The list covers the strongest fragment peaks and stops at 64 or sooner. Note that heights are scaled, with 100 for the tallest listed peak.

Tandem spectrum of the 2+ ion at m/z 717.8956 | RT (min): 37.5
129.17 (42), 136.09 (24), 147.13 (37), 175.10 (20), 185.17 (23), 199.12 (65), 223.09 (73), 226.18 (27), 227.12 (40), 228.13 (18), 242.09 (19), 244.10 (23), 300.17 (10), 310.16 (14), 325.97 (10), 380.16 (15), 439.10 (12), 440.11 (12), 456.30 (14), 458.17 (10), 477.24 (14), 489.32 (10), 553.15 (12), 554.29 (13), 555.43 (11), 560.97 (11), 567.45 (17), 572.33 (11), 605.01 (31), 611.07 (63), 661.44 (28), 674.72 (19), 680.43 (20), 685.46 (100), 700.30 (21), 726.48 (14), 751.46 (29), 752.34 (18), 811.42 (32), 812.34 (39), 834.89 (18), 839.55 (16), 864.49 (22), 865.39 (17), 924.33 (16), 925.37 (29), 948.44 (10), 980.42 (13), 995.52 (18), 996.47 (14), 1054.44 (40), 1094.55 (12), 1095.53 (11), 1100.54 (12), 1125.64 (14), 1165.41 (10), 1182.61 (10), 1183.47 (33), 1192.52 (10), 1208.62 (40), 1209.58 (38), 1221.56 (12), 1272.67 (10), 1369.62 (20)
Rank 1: ILNDDIALKEYK
Assignment confidence: 99%
Close rivals: nothing close
Mass error: +0.0 ppm
Explained intensity: 36%
Backbone bonds with an ion: 10 of 11
Neutral mass: 1433.777 Da
Peak assignments: 147.13 y1 | 310.16 y2 | 567.45 y4 | 680.43 y5 | 751.46 y6 | 864.49 y7 | 1094.55 y9 | 1208.62 y10 | 605.01 y10(2+) | 661.44 y11(2+) | 227.12 b2 | 456.30 b4 | 1125.64 b10 | 129.17 y1-H2O | 554.29 b5-NH3 | 199.12 a2 | 439.10 y3 or b4-NH3 | 136.09 imm. Y | 752.34 y6 M+1 | 1209.58 y10 M+1

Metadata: Source species: Xenopus laevis. Recorded for this sample: material: egg extract; extract: biotinylated H3.3 N-terminal tail peptide pull-down, streptavidin beads. Proteolysis was carried out with trypsin. Acquired on Orbitrap Fusion with HCD. Expect fragment mass errors of up to 0.5 m/z.